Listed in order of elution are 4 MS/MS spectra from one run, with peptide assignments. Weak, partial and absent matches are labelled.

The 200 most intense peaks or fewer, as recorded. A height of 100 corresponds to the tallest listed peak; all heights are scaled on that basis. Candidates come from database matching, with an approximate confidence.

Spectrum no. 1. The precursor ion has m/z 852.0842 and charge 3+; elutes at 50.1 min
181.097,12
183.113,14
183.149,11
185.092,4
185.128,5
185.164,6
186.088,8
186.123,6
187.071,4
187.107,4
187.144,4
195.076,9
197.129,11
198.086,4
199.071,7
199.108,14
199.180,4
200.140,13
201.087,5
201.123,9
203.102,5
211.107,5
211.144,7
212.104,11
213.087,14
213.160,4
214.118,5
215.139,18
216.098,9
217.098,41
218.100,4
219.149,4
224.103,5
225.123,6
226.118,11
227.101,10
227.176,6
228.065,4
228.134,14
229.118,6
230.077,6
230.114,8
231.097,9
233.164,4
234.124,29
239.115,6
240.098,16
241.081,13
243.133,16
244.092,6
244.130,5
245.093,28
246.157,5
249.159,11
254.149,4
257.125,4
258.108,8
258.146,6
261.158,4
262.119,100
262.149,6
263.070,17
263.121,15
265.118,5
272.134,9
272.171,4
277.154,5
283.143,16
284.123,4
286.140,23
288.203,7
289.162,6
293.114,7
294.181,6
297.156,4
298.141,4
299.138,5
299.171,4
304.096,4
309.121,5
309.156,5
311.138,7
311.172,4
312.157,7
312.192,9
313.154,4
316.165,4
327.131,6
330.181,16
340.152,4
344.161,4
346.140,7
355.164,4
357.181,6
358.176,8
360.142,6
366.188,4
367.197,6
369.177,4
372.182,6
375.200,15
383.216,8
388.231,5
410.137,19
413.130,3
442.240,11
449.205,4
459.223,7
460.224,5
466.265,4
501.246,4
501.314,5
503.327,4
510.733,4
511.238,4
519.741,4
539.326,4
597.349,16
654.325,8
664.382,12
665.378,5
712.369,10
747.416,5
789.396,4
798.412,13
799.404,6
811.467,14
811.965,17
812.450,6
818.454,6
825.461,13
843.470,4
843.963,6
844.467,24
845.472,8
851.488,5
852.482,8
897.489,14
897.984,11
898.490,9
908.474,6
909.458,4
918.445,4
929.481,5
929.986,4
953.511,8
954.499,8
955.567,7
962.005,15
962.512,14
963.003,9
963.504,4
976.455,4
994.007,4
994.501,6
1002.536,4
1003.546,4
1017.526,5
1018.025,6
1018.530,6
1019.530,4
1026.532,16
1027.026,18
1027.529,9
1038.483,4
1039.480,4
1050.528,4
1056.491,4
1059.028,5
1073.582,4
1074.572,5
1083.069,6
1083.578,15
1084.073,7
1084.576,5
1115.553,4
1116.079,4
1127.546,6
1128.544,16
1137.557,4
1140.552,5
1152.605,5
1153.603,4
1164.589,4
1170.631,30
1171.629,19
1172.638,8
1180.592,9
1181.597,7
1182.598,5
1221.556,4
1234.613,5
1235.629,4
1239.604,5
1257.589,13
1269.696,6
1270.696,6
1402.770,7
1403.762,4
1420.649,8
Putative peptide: FNLEEGDIM[Oxidation]RVPAGTPM[Oxidation]YLVNR (less likely, 35%)
Fragment annotation: a2 234.124 | b2-NH3 245.093 | b2 262.119 | b2 isotope 263.121 | y2-NH3 272.134 | y2 289.162 | b3-NH3 358.176 | b3 375.200 | y3 388.231 | y4 501.314 | y5 664.382 | y6-CH4SO 747.416 | y7-CH4SO 844.467 | y7-CH4SO isotope 845.472 | y7 908.474 | y9-CH4SO 1002.536 | y9-CH4SO isotope 1003.546 | y10-CH4SO 1073.582 | y10 1137.557 | y11-CH4SO 1170.631 | y11-CH4SO isotope 1171.629 | y11-CH4SO 2nd isotope 1172.638 | b10 1221.556 | y11 1234.613 | y12-CH4SO 1269.696 | y12-CH4SO isotope 1270.696

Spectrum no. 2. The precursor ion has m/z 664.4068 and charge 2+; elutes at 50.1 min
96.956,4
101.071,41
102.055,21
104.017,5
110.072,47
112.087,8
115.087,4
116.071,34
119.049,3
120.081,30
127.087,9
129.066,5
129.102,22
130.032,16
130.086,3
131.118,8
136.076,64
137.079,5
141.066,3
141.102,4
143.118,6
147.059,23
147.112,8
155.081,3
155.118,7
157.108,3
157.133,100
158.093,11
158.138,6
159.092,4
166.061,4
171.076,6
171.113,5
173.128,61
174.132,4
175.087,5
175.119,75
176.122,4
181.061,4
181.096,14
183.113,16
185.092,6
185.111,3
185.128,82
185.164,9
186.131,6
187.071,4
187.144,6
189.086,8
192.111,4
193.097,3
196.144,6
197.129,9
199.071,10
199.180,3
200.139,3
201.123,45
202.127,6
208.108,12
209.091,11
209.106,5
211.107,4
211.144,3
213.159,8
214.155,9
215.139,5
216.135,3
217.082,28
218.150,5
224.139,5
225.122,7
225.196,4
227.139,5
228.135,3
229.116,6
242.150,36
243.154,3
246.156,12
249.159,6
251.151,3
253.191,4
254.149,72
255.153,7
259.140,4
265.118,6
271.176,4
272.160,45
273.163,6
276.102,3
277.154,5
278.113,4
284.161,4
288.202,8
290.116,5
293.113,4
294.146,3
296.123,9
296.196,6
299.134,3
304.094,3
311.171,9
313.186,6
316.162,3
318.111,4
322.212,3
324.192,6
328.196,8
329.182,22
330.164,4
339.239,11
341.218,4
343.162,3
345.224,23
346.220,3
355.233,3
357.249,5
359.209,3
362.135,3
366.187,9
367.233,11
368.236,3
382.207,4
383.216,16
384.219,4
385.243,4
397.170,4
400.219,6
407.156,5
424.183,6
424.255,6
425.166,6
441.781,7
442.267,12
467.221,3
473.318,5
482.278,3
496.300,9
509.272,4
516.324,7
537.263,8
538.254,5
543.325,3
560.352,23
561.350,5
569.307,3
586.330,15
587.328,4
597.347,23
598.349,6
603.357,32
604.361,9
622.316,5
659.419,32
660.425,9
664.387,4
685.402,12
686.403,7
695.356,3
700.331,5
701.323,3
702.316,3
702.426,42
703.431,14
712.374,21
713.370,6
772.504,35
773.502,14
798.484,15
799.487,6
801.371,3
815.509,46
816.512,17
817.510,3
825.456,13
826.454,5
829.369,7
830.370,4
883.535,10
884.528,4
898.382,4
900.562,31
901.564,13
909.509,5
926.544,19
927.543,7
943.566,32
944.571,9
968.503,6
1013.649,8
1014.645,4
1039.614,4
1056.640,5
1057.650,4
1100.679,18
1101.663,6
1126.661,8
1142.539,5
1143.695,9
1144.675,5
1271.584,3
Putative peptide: ALSLQLVSK[Carbamyl]GIR (highly likely, 90%)
Molecular formula: C58H106N18O17
Fragment annotation: immonium Q 101.071 | immonium R-NH3 112.087 | y1-H2O 157.108 | a2 157.133 | y1-NH3 158.093 | a2 isotope 158.138 | y1 175.119 | y1 isotope 176.122 | b2 185.128 | b2 isotope 186.131 | b3-H2O 254.149 | b3-H2O isotope 255.153 | y2-NH3 271.176 | b3 272.160 | b3 isotope 273.163 | y2 288.202 | internal SLQ-H2O 311.171 | internal SK[Carbamyl]G 316.162 | y3-NH3 328.196 | internal SLQ 329.182 | internal QLV 341.218 | y3 345.224 | internal LQL 355.233 | a4 357.249 | b4-H2O 367.233 | b4-H2O isotope 368.236 | b4 385.243 | internal LSLQ 442.267 | y4 516.324 | y5-NH3 586.330 | y5-NH3 isotope 587.328 | y5 603.357 | y5 isotope 604.361 | y6-NH3 685.402 | y6-NH3 isotope 686.403 | y6 702.426 | y6 isotope 703.431 | y7-NH3 798.484 | y7-NH3 isotope 799.487 | y7 815.509 | y7 isotope 816.512 | y7 2nd isotope 817.510 | y8-NH3 926.544 | y8-NH3 isotope 927.543 | y8 943.566 | y8 isotope 944.571 | y10-NH3 1126.661

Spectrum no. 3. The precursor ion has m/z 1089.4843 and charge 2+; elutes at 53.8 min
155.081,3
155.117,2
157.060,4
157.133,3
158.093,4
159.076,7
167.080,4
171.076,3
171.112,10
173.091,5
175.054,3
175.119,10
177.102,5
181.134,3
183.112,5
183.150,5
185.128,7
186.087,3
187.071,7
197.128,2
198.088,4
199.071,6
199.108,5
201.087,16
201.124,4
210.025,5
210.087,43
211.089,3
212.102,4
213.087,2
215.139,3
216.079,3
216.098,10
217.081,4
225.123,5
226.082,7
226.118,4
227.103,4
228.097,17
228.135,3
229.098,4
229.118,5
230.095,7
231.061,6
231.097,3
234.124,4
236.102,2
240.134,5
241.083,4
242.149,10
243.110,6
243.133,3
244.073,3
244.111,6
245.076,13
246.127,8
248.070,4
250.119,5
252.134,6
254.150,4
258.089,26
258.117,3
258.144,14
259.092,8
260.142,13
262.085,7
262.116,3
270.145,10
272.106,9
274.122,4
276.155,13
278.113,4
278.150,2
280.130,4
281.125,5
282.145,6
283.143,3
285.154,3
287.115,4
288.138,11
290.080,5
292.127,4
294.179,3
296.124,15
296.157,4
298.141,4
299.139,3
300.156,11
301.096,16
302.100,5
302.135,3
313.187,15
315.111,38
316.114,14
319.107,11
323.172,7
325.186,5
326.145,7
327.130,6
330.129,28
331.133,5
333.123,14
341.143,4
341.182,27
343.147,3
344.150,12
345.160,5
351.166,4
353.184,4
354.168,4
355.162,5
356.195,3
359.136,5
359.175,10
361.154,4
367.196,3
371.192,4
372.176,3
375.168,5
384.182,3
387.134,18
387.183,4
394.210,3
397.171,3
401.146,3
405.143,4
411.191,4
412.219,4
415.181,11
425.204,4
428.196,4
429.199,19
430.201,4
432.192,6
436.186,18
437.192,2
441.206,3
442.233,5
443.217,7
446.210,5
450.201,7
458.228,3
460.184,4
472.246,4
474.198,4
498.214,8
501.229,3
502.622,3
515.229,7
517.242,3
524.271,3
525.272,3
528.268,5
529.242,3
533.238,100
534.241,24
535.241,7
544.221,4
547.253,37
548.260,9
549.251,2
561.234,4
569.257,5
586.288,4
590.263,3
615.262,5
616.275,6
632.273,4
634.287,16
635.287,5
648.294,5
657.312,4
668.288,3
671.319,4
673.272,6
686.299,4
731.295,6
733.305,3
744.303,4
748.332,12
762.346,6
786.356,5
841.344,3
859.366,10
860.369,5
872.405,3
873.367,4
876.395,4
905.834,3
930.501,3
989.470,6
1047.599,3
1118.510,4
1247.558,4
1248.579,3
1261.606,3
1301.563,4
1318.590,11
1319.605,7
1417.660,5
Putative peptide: ASC[Propionamide]LADEVAEEIQNTPC[Carbamidomethyl]EK (more likely than not, 70%)
Fragment annotation: b2 159.076 | y2-H2O 258.144 | y2 276.155 | internal LAD 300.156 | b3-H2O 315.111 | internal ADE 316.114 | internal AEE 330.129 | internal AEE isotope 331.133 | b3 333.123 | internal EIQ-H2O 353.184 | internal EEI-H2O 354.168 | internal IQN 356.195 | internal TPC[Carbamidomethyl] 359.136 | internal C[Propionamide]LA 359.175 | internal EIQ 371.192 | internal EEI 372.176 | internal SC[Propionamide]L 375.168 | internal PC[Carbamidomethyl]E 387.134 | internal ADEV 415.181 | b4-H2O 428.196 | internal LADE 429.199 | internal LADE isotope 430.201 | y3 436.186 | y3 isotope 437.192 | internal AEEI 443.217 | b4 446.210 | internal C[Propionamide]LAD 474.198 | y4-H2O 515.229 | b5 517.242 | y4 533.238 | y4 isotope 534.241 | y4 2nd isotope 535.241 | y5-H2O 616.275 | b6 632.273 | y5 634.287 | y5 isotope 635.287 | y6-NH3 731.295 | y6 748.332 | y7-NH3 859.366 | y7-NH3 isotope 860.369 | y7 876.395 | y8 989.470 | y9 1118.510 | y10 1247.558 | y11-NH3 1301.563 | y11 1318.590 | y11 isotope 1319.605 | y12 1417.660

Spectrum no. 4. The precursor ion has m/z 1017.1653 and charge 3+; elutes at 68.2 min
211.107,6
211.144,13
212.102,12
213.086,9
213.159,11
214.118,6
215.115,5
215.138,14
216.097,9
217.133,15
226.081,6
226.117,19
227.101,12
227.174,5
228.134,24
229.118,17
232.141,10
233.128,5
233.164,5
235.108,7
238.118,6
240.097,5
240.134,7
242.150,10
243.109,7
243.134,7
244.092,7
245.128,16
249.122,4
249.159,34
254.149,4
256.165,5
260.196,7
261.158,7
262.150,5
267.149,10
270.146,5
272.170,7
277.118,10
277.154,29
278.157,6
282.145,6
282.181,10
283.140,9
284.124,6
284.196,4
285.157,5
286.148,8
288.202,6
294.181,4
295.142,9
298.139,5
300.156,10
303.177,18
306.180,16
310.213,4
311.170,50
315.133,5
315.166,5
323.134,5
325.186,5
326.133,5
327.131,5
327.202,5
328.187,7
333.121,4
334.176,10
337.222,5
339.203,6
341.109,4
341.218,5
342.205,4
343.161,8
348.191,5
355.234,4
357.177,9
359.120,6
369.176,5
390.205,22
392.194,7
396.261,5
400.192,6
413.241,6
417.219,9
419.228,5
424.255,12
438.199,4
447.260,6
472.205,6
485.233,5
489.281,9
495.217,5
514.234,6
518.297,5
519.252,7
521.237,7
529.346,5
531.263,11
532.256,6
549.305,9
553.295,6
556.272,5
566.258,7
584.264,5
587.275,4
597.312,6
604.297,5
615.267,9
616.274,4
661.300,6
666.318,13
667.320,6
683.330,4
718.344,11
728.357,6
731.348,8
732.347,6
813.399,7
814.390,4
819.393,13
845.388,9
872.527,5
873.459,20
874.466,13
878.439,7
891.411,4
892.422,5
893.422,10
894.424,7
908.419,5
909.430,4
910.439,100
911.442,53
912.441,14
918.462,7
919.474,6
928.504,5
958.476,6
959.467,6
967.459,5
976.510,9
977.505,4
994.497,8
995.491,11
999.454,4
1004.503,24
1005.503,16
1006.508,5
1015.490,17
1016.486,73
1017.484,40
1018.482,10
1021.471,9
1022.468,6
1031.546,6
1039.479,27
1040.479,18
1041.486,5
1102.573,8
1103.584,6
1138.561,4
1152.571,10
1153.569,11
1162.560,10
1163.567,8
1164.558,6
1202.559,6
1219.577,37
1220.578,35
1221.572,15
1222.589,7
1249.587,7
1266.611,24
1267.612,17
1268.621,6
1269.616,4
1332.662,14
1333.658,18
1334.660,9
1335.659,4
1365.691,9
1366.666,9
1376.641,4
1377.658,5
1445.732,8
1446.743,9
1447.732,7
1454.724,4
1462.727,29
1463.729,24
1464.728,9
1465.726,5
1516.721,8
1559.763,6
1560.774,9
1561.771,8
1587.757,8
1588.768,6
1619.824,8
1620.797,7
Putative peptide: LYIAAFH[Carbamidomethyl]MPPSSGSAPVNLEPFFESAGR (about even, 55%); or [Carbamidomethyl]-LYIAAFHMPPSSGSAPVNLEPFFESAGR (less likely, 15%)
Fragment annotation for the first candidate: y2-NH3 215.115 | internal GSA 216.097 | y2 232.141 | a2 249.159 | internal IAA 256.165 | b2 277.154 | b2 isotope 278.157 | internal PPS 282.145 | y3-NH3 286.148 | y3 303.177 | internal PVN 311.170 | internal VNL 327.202 | internal YIA 348.191 | internal NLE 357.177 | internal PPSS 369.176 | y4 390.205 | internal PFF 392.194 | internal YIAA 419.228 | internal PVNL 424.255 | y5 519.252 | internal EPFF 521.237 | internal PVNLE 553.295 | y6 666.318 | y6 isotope 667.320 | b7 873.459 | b7 isotope 874.466 | y8-H2O 892.422 | y8-NH3 893.422 | y8-NH3 isotope 894.424 | y8 910.439 | y8 isotope 911.442 | y8 2nd isotope 912.441 | a8 976.510 | a8 isotope 977.505 | b8 1004.503 | b8 isotope 1005.503 | b8 2nd isotope 1006.508 | y9-H2O 1021.471 | y9-H2O isotope 1022.468 | y9 1039.479 | y9 isotope 1040.479 | y9 2nd isotope 1041.486 | y10 1152.571 | y10 isotope 1153.569 | y11-NH3 1249.587 | y11 1266.611 | y11 isotope 1267.612 | y11 2nd isotope 1268.621 | y11 3rd isotope 1269.616 | y13 1462.727 | y13 isotope 1463.729 | y13 2nd isotope 1464.728 | y13 3rd isotope 1465.726 | b14 1516.721 | a15 1559.763 | a15 isotope 1560.774 | a15 2nd isotope 1561.771 | b15 1587.757 | b15 isotope 1588.768 | y15 1620.797

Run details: Cleavage enzyme: trypsin. Tandem mass spectra were obtained by HCD.